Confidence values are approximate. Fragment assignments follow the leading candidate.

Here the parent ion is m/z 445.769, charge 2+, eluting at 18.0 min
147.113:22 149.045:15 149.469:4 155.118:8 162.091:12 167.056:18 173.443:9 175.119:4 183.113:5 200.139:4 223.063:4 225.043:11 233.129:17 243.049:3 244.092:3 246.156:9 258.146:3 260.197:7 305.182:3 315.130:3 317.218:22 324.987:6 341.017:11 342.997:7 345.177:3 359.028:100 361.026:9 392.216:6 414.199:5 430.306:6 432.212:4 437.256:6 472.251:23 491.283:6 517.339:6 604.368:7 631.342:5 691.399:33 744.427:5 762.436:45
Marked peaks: y1 147.113, b2-NH3 183.113, b2 200.139, int. SLG 258.146, y2 260.197, y3 317.218, int. SSLG 345.177, y4 430.306, precursor-NH3^2+ 437.256, y5 517.339, y6 604.368, b7 631.342, y7 691.399, b8 744.427, y8 762.436
Candidates:
  KASSSLGLK, 0.99
Modifications: none; Molecular formula: C38H71N11O13; Matched intensity: 38%; Backbone bonds with an ion: 8 of 8; Order not shown by the fragments: none

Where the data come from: Species of origin: Clostridioides difficile 630. Recorded for this sample: strain: 630; material: cell lysate; extract: RNA-bait pull-down eluate (streptavidin beads). Protease: trypsin. Measured on Orbitrap Fusion (HCD).